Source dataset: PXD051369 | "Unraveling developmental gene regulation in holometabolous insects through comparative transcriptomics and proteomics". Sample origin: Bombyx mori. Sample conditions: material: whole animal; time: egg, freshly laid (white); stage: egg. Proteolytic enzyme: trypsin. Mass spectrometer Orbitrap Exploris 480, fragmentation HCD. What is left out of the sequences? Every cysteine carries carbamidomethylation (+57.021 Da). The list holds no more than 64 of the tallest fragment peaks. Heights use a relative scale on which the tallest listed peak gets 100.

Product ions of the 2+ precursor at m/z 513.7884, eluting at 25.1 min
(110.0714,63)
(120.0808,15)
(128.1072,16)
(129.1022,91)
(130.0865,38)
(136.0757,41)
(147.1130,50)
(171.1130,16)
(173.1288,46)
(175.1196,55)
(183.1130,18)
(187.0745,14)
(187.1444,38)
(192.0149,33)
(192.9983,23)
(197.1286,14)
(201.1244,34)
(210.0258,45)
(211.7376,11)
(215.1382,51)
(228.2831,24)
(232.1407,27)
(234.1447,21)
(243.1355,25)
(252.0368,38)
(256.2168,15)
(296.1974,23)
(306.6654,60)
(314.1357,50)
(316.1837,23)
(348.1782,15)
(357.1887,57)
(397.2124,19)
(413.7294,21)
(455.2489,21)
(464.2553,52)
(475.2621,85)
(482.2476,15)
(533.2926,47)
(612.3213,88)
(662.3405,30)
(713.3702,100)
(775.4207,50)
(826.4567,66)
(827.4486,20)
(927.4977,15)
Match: VTLTHAQTR
Confidence: 99%
Other possibilities: none
Formula: C43H75N15O14
Error: +0.4 ppm
Intensity explained: 54%
Backbone bonds with an ion: 6 of 8
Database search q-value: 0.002
Measured neutral mass: 1025.562 Da
Stretches of unproven order: A6-T8
Fragment matches: 175.1196 = y1 | 475.2621 = y4 | 612.3213 = y5 | 306.6654 = y5++ | 713.3702 = y6 | 357.1887 = y6++ | 826.4567 = y7 | 413.7294 = y7++ | 927.4977 = y8 | 464.2553 = y8++ | 201.1244 = b2 | 348.1782 = y6-H2O++ | 455.2489 = y8-H2O++ | 183.1130 = b2-H2O | 296.1974 = b3-H2O | 173.1288 = a2 | 187.1444 = internal TL-CO | 197.1286 = internal TL-H2O | 215.1382 = internal TL | 110.0714 = immonium H